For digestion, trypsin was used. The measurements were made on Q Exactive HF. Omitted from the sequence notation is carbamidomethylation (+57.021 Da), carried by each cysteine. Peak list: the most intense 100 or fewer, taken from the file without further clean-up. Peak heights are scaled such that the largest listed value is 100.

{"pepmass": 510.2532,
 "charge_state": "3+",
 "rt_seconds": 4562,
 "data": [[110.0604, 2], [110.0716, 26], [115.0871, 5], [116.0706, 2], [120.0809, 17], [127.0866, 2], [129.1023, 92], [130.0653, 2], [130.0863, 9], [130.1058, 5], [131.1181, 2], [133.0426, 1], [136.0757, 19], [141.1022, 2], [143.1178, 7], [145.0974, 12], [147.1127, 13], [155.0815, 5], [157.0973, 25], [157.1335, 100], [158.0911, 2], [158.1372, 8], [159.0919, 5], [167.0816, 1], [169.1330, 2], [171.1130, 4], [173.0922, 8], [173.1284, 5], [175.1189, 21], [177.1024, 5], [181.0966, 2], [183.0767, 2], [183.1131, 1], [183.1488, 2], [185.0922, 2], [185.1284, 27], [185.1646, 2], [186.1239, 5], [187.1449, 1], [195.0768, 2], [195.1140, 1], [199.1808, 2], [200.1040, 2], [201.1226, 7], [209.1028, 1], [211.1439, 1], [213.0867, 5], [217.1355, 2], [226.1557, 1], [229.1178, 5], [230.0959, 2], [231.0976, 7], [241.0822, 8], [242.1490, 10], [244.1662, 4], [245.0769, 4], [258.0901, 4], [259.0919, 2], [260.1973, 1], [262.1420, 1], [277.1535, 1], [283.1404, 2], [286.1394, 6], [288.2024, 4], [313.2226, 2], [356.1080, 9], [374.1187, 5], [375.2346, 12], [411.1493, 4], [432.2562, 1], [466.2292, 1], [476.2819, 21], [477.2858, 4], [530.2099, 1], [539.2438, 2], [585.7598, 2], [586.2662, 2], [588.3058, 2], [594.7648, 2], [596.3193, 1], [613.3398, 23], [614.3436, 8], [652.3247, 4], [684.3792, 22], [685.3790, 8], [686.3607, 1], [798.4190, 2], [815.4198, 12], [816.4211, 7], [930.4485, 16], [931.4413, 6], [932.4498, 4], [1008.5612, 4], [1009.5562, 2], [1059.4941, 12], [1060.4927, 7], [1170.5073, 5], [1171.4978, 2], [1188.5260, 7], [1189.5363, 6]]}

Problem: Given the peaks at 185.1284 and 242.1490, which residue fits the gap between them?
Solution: The observed gap, 57.0206, agrees with the residue mass of glycine (G), 57.0215.

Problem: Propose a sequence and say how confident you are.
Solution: ALGVEEDMAHTSIR (99%)

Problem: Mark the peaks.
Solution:
175.12: y1
288.20: y2
375.23: y3
476.28: y4
613.34: y5
684.38: y6
815.42: y7
930.45: y8
1059.49: y9
1188.53: y10
594.76: y10 2+
185.13: b2
242.15: b3
158.09: y1-NH3
596.32: y5-NH3
1170.51: y10-H2O
585.76: y10-H2O 2+
157.13: a2
129.10: GV-CO internal
143.12: LG-CO internal
157.10: GV internal
171.11: LG internal
173.13: SI-CO internal
183.11: SI-H2O internal
201.12: SI internal
209.10: AH internal
229.12: VE internal
231.10: EE-CO internal
241.08: EE-H2O internal
245.08: ED internal
259.09: EE internal
286.14: GVE internal
356.11: EED-H2O internal
374.12: EED internal
110.07: H immonium
130.11: GV-CO internal isotope
158.14: a2 isotope
477.29: y4 isotope
586.27: y10-H2O 2+ isotope
614.34: y5 isotope
685.38: y6 isotope
816.42: y7 isotope
1060.49: y9 isotope
1189.54: y10 isotope

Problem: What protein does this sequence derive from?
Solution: cysteine desulfurase (LOC100785725, I1J9H6), residues 394 to 407 (not unique: other genes encoding it, 1).

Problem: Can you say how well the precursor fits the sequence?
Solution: The m/z should be 510.2523 in theory, so the error is +1.7 ppm.

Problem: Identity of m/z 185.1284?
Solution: m/z 185.1284 represents b2, namely the first 2 residues (AL), charge 1+.

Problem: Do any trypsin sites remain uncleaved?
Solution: No missed sites.